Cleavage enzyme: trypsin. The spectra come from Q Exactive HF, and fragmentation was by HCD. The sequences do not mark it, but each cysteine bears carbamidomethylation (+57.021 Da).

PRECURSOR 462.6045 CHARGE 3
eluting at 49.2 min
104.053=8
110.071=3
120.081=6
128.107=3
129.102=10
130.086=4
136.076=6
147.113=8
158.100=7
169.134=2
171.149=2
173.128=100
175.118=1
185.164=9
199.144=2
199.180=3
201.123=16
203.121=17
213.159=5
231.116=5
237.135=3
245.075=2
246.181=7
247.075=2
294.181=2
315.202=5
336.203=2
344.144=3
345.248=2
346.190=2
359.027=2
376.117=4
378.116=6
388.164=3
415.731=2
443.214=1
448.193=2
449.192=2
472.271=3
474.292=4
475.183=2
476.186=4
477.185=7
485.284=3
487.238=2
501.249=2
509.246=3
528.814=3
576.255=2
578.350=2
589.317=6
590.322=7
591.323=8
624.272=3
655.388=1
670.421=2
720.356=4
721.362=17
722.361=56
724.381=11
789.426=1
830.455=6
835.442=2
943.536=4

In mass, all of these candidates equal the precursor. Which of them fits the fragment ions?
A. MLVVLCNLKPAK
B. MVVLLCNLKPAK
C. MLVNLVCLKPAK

Candidate B, MVVLLCNLKPAK. Matches among the b and y ions: 7 for A, 10 for B and 2 for C.

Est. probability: 0.99
Fragment annotation: 104.05 imm(M), 129.10 y(1)-H2O, 130.09 y(1)-NH3, 147.11 y(1), 201.12 y(2)-NH3, 203.12 a(2), 231.12 b(2), 315.20 y(3), 415.73 y(7)^2, 472.27 y(8)^2, 528.81 y(9)^2, 578.35 y(10)^2, 670.42 y(6), 830.46 y(7), 943.54 y(8)